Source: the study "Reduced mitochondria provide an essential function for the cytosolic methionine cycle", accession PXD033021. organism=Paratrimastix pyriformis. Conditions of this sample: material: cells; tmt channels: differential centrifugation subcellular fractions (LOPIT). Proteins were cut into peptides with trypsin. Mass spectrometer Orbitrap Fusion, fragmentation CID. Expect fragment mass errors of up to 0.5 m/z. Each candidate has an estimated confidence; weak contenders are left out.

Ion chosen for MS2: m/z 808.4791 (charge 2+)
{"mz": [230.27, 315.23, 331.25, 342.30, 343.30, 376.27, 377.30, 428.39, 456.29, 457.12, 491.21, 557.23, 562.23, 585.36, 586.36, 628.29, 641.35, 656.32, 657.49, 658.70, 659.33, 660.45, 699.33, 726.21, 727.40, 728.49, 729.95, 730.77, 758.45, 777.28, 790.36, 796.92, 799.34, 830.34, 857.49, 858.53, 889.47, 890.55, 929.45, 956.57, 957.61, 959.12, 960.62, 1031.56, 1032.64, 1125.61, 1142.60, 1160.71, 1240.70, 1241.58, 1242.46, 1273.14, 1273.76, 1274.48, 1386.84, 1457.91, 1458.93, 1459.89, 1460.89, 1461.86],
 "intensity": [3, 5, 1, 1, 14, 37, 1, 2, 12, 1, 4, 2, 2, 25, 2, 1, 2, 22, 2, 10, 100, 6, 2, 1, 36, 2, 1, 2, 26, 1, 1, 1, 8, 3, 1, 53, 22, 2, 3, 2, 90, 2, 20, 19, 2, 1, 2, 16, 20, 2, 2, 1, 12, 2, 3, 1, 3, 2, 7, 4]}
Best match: [TMT6plex]-LIEAAMVPADK[TMT6plex] (high, 99%)
Molecular formula: C67[13C]8H128N14[15N]2O20S
Matched intensity: 89%
Backbone bonds with an ion: 9 of 10
Species: Paratrimastix pyriformis
Order not shown by the fragments: P8-A9
Peak labels: 659.33 = y4, 957.61 = b7, 858.53 = b6, 376.27 = y1, 727.40 = b5, 758.45 = y5, 585.36 = b3, 889.47 = y6, 656.32 = b4, 960.62 = y7, 1240.70 = b10, 1031.56 = y8, 1160.71 = y9, 343.30 = b1, 1273.76 = y10, 456.29 = b2, 799.34 = parent-H2O²⁺, 660.45 = y4 isotope, 315.23 = a1, 491.21 = y2, 557.23 = a3, 428.39 = a2, 1032.64 = y8 isotope, 890.55 = y6 isotope, 1142.60 = y9-H2O, 586.36 = b3 isotope, 657.49 = b4 isotope, 728.49 = b5 isotope, 1241.58 = b10 isotope, 1125.61 = b9, 377.30 = y1 isotope, 457.12 = b2 isotope